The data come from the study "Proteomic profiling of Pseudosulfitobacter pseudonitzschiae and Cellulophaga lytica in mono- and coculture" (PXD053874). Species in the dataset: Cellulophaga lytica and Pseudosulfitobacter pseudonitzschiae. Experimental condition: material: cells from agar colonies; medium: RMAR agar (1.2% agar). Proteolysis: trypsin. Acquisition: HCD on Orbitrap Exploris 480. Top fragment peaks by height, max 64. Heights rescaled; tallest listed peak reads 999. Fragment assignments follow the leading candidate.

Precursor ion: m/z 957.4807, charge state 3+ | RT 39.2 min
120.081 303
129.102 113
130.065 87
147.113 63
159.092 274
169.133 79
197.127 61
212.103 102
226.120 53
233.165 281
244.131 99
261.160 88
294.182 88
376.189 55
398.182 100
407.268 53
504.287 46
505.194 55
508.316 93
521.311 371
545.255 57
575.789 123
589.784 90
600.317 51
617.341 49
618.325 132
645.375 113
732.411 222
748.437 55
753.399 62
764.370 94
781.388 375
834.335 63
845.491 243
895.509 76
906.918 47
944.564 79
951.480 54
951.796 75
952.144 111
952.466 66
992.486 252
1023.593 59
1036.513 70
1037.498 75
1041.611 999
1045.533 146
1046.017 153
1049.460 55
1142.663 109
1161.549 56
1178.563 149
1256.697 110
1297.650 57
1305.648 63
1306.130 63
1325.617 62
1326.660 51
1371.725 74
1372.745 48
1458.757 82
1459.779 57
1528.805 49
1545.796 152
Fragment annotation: 147.113 -> y1, 294.182 -> y2, 407.268 -> y3, 508.316 -> y4, 645.375 -> y5, 732.411 -> y6, 845.491 -> y7, 944.564 -> y8, 1041.611 -> y9, 521.311 -> y9^2, 1142.663 -> y10, 1256.697 -> y11, 1371.725 -> y12, 1458.757 -> y13, 1545.796 -> y14, 1045.533 -> y18^2, 1305.648 -> y22^2, 261.160 -> b2, 376.189 -> b3, 504.287 -> b4, 618.325 -> b5, 781.388 -> b6, 992.486 -> b8, 1178.563 -> b9, 589.784 -> b9^2, 1325.617 -> b10, 129.102 -> y1-H2O, 1023.593 -> y9-H2O, 1036.513 -> y18-H2O^2, 244.131 -> b4-NH3^2, 600.317 -> b5-H2O, 764.370 -> b6-NH3, 1161.549 -> b9-NH3, 233.165 -> a2, 753.399 -> a6, 951.480 -> prec-H2O^3, 951.796 -> prec-NH3^3, 169.133 -> internal PV-CO, 197.127 -> internal PV, 212.103 -> internal PN, 398.182 -> internal PNW, 545.255 -> internal PNWF, 120.081 -> Imm-F, 159.092 -> Imm-W
Assignment: FIDKNYPNWFSSDNTPVLSHTLFK
Confidence: 0.99
Other possibilities: none in contention
Elemental formula: C135H192N32O38
Mass error: +4.4 ppm
Matched intensity: 82%
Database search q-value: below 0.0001
Species: Cellulophaga lytica
Observed mass: 2869.420 Da